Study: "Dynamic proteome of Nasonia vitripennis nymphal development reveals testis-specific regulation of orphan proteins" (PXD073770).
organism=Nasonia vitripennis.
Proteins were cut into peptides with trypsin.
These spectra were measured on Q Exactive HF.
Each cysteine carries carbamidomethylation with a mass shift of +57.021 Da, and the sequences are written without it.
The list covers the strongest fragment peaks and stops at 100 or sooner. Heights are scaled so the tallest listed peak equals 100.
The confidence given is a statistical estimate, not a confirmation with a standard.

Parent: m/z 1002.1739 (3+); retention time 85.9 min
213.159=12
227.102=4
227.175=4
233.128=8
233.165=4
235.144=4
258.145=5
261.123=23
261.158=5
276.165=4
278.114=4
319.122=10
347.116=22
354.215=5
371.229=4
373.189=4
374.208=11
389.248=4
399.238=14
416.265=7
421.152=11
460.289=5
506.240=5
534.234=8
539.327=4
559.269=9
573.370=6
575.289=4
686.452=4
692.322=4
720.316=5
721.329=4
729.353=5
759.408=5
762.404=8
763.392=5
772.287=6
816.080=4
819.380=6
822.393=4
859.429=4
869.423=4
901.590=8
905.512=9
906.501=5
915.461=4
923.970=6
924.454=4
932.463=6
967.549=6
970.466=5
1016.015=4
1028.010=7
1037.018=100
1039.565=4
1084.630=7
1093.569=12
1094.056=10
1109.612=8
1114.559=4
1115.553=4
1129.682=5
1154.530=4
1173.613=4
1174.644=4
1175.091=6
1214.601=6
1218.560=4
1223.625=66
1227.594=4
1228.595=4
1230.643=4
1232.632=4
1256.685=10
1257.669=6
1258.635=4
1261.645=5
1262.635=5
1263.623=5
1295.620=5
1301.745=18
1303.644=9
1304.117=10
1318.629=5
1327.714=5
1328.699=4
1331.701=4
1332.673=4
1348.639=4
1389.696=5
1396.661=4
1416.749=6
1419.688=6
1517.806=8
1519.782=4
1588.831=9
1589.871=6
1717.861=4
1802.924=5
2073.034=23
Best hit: VIWCPYIPEEEATDGDEVSKLLALTR
Confidence: 0.99
Modifications: only the fixed ones
Theoretical neutral mass: 3003.4899 Da
Precursor mass error: +3.3 ppm
Bonds covered: 18 of 25
Protein: Enhancer of mRNA-decapping protein 4 (A0A7M7QHE3)
Residues: 167-192
Neutral mass: 3003.500 Da
Order taken from the database: V1-I2, P8-E9, G15-D16, E17-V18, S19-K20, T25-R26
Explained peaks: b_2 = 213.159; internal PE = 227.102; internal LL = 227.175; internal PY-CO = 233.128; internal PY = 261.123; y_2 = 276.165; internal WC-CO = 319.122; internal WC = 347.116; internal PYI = 374.208; y_3 = 389.248; b_3 = 399.238; internal CPY = 421.152; y_4 = 460.289; internal CPYI = 534.234; b_4 = 559.269; y_5 = 573.370; y_6 = 686.452; y_14++ = 759.408; b_6 = 819.380; y_23+++ = 869.423; y_8 = 901.590; y_17-NH3++ = 915.461; y_17++ = 923.970; b_7 = 932.463; y_19-H2O++ = 1028.010; y_19++ = 1037.018; y_20++ = 1093.569; y_10 = 1129.682; y_21++ = 1175.091; y_22-H2O++ = 1214.601; y_22++ = 1223.625; y_12 = 1301.745; y_23++ = 1303.644; y_24++ = 1396.661; y_13 = 1416.749; y_14 = 1517.806; y_15 = 1588.831; y_19 = 2073.034